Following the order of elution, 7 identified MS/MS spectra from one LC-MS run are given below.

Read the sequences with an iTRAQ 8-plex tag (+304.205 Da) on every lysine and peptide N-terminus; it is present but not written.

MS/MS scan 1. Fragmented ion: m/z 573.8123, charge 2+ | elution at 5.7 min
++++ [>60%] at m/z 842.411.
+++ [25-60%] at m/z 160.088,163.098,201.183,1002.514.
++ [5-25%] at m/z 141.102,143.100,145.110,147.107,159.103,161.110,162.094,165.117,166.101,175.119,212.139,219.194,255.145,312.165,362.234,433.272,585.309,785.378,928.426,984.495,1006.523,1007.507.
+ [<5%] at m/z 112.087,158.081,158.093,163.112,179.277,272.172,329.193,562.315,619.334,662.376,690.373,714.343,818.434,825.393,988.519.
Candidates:
1. GAEGAQGPR (prob. 99%)
Molecular formula: C40[13C]7H79N16[15N]O16; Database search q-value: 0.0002; From protein: Collagen, type II, alpha 1a (A0A3Q1EE34)
Explained peaks:
| m/z | ion |
|---|---|
| 175.12 | y1+ |
| 585.31 | y6+ |
| 312.17 | y3-NH3+ |
| 255.15 | y2-NH3+ |
| 362.23 | b1+ |
| 433.27 | b2+ |
| 562.32 | b3+ |
| 619.33 | b4+ |
| 818.43 | b6+ |
| 690.37 | b5+ |
| 112.09 | immonium R-NH3 |
| 662.38 | a5+ |
| 158.09 | y1-NH3+ |
| 329.19 | y3+ |
| 272.17 | y2+ |

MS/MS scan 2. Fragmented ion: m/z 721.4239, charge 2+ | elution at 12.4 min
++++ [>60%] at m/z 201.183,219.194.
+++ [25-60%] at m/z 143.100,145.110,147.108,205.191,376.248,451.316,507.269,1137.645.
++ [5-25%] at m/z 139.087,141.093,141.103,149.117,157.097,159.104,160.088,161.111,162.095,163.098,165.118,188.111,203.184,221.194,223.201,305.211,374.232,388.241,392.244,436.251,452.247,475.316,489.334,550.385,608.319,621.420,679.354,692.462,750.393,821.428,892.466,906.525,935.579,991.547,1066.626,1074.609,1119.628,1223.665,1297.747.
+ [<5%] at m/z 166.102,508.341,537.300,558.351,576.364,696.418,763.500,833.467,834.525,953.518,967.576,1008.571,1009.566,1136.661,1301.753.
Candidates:
1. SDTAAAAVK (prob. 99%)
Molecular formula: C48[13C]14H108N16[15N]2O20; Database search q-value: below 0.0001
Explained peaks:
| m/z | ion |
|---|---|
| 451.32 | y1+ |
| 507.27 | b2+ |
| 892.47 | b7+ |
| 305.21 | whole tag |
| 821.43 | b6+ |
| 750.39 | b5+ |
| 679.35 | b4+ |
| 550.39 | y2+ |
| 392.24 | b1+ |
| 621.42 | y3+ |
| 935.58 | y7+ |
| 692.46 | y4+ |
| 608.32 | b3+ |
| 763.50 | y5+ |
| 834.53 | y6+ |

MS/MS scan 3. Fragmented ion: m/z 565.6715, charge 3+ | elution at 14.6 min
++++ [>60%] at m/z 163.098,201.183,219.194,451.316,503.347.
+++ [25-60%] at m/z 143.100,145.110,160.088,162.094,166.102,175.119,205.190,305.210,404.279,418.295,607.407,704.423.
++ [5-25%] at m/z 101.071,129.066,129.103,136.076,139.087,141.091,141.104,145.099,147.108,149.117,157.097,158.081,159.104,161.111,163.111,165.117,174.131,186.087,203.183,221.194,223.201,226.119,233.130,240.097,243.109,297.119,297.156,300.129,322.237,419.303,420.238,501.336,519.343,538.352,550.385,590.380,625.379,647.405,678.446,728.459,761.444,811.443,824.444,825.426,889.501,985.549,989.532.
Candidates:
1. ITAGGGQQAGVK (prob. 99%)
Molecular formula: C59[13C]14H127N21[15N]2O22; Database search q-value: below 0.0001
Explained peaks:
| m/z | ion |
|---|---|
| 451.32 | y1+ |
| 418.30 | b1+ |
| 607.41 | y3+ |
| 305.21 | whole tag |
| 704.42 | b5+ |
| 101.07 | immonium Q |
| 186.09 | internal-AGG |
| 889.50 | b7+ |
| 678.45 | y4+ |
| 761.44 | b6+ |
| 519.34 | b2+ |
| 590.38 | b3+ |
| 647.41 | b4+ |
| 243.11 | internal-GGQ |
| 550.39 | y2+ |
| 501.34 | b2-H2O+ |
| 300.13 | internal-GGGQ |

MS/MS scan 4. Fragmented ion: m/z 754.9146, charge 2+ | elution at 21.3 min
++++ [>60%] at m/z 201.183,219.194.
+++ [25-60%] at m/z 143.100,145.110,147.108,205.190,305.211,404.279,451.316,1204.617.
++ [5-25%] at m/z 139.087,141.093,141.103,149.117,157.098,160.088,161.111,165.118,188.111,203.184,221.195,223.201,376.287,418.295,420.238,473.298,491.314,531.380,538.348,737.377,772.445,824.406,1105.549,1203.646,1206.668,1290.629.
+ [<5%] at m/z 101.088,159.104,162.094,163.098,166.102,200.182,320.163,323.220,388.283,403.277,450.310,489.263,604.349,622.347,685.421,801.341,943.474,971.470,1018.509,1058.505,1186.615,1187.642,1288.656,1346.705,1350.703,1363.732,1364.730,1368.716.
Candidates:
1. VSMDSFSK (prob. 99%)
Molecular formula: C52[13C]14H109N15[15N]2O20S; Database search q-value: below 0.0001
Explained peaks:
| m/z | ion |
|---|---|
| 404.28 | b1+ |
| 305.21 | whole tag |
| 451.32 | y1+ |
| 1105.55 | y7+ |
| 737.38 | b4+ |
| 772.45 | y4+ |
| 538.35 | y2+ |
| 376.29 | a1+ |
| 491.31 | b2+ |
| 824.41 | b5+ |
| 473.30 | b2-H2O+ |
| 604.35 | b3-H2O+ |
| 971.47 | b6+ |
| 685.42 | y3+ |
| 622.35 | b3+ |
| 1018.51 | y6+ |
| 1058.51 | b7+ |

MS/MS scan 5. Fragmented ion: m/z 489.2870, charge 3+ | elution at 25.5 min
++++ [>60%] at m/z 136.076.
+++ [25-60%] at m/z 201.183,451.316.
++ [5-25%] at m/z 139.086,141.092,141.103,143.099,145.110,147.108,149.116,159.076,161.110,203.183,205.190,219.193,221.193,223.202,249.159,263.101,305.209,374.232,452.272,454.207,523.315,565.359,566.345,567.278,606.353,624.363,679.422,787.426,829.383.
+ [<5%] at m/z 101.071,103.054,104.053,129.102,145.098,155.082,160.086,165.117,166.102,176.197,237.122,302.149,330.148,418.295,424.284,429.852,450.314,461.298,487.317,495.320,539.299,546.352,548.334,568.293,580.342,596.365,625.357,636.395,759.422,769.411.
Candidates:
1. FATYIDK (prob. 99%)
Molecular formula: C55[13C]14H108N14[15N]2O18; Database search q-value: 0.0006; From protein: Neuronal intermediate filament family member 2 (A0A3Q1G6P4)
Explained peaks:
| m/z | ion |
|---|---|
| 136.08 | immonium Y |
| 451.32 | y1+ |
| 566.35 | y2+ |
| 606.35 | b3-H2O+ |
| 624.36 | b3+ |
| 305.21 | whole tag |
| 523.32 | b2+ |
| 679.42 | y3+ |
| 787.43 | b4+ |
| 424.28 | a1+ |
| 769.41 | b4-H2O+ |
| 495.32 | a2+ |
| 548.33 | y2-H2O+ |
| 596.37 | a3+ |

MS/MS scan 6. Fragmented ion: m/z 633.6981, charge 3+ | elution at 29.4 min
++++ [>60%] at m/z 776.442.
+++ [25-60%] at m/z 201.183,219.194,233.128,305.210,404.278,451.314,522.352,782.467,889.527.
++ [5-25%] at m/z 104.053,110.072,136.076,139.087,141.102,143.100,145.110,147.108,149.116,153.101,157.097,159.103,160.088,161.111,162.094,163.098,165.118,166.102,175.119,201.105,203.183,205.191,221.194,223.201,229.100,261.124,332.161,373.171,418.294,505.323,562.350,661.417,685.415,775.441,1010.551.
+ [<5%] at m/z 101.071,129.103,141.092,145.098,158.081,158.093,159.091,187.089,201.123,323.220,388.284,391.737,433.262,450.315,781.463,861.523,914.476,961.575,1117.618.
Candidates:
1. VTGVDIPMPYAK (prob. 99%)
Molecular formula: C73[13C]14H143N19[15N]2O23S; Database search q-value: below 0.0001
Explained peaks:
| m/z | ion |
|---|---|
| 776.44 | b5+ |
| 782.47 | y4+ |
| 522.35 | y2+ |
| 404.28 | b1+ |
| 451.31 | y1+ |
| 233.13 | internal-PY-CO |
| 889.53 | b6+ |
| 305.21 | whole tag |
| 685.42 | y3+ |
| 261.12 | internal-PY |
| 136.08 | immonium Y |
| 201.11 | internal-PM-CO |
| 562.35 | b3+ |
| 157.10 | internal-GV |
| 661.42 | b4+ |
| 505.32 | b2+ |
| 373.17 | internal-TGVD |
| 229.10 | internal-PM |
| 1010.55 | y6+ |
| 104.05 | immonium M |
| 332.16 | internal-PYA |
| 391.74 | y4++ |
| 1117.62 | b8+ |
| 129.10 | internal-GV-CO |

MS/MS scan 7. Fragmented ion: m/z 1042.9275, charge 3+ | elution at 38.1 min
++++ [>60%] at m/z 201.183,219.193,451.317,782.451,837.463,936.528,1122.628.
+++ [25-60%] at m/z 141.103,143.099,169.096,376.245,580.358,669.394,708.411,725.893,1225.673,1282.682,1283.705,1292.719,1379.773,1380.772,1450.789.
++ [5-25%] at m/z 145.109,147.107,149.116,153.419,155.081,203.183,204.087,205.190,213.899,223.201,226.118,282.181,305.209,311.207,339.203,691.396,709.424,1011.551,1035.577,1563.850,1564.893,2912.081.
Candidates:
1. AVGHINDTLGPALIASGISVVEQEK (prob. 99%)
Molecular formula: C124[13C]14H232N36[15N]2O43; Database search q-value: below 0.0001; From protein: phosphopyruvate hydratase (A0A3Q1FKE7)
Explained peaks:
| m/z | ion |
|---|---|
| 936.53 | y5+ |
| 451.32 | y1+ |
| 1122.63 | y7+ |
| 837.46 | y4+ |
| 782.45 | b13++ |
| 725.89 | b12++ |
| 1282.68 | b10+ |
| 376.25 | b1+ |
| 708.41 | y3+ |
| 669.39 | b4+ |
| 1225.67 | b9+ |
| 1450.79 | b12+ |
| 1292.72 | y9+ |
| 580.36 | y2+ |
| 1380.77 | b11+ M+1 |
| 169.10 | internal-PA |
| 141.10 | internal-PA-CO |
| 1379.77 | b11+ |
| 305.21 | whole tag |
| 282.18 | internal-PAL |
| 226.12 | internal-GPA |
| 339.20 | internal-LGPA |
| 1011.55 | b7+ |
| 691.40 | y3-NH3+ |
| 1563.85 | b13+ |
| 155.08 | internal-GP |

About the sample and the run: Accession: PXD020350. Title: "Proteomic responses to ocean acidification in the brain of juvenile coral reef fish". The analysed material came from Acanthochromis polyacanthus. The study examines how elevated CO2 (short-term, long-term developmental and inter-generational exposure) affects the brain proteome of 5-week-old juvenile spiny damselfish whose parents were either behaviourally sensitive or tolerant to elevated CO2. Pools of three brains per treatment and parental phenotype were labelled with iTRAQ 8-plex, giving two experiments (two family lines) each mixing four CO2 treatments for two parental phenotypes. Recorded for this sample: material: whole brain; time: juvenile, 5 weeks old; extract: protein, tryptic peptides, SCX fractionated; mixed channels: control and elevated CO2 (short-term, long-term, inter-generational) for sensitive and tolerant parental phenotypes. Protein digestion was performed with trypsin. MS/MS acquired on Q Exactive HF.